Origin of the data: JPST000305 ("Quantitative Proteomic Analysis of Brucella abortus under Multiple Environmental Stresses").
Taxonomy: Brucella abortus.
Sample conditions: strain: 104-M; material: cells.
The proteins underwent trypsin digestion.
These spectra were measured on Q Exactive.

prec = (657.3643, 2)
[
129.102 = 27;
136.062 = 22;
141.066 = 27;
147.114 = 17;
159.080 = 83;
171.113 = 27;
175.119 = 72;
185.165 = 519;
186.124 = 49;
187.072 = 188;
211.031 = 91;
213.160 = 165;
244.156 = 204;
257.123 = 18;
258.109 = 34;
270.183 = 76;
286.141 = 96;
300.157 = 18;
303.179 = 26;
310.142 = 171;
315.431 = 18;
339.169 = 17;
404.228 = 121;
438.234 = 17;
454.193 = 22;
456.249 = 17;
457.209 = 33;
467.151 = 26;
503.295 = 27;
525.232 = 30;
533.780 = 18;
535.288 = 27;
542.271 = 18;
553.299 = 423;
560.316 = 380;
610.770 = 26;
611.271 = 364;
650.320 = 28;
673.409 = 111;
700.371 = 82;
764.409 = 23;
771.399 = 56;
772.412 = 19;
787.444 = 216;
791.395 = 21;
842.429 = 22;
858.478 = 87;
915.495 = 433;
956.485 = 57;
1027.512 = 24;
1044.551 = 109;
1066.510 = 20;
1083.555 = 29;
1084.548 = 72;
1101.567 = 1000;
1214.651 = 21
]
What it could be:
1) VIGEGANLGVTQR, high
Formula: C55H96N18O19
Calculated monoisotopic mass: 1312.7099 Da
Precursor error: +3.1 ppm
Explained intensity: 64%
Backbone bonds with an ion: 12 of 12
Protein: Uncharacterized protein (BruAb1_1798, Q57B70)
Taxon: Brucella abortus
Order not fixed by the main ion series: none
Peak labels:
internal IG: 171.113
y1: 175.119
a2: 185.165
internal GE: 187.072
b2: 213.160
internal EGA: 258.109
b3: 270.183
internal IGE: 300.157
y2: 303.179
y3: 404.228
b5-H2O: 438.234
b5: 456.249
y4: 503.295
y5: 560.316
y6: 673.409
y7: 787.444
y8: 858.478
y9: 915.495
y10-NH3: 1027.512
y10: 1044.551
y11-H2O: 1083.555
y11-NH3: 1084.548
y11: 1101.567
y12: 1214.651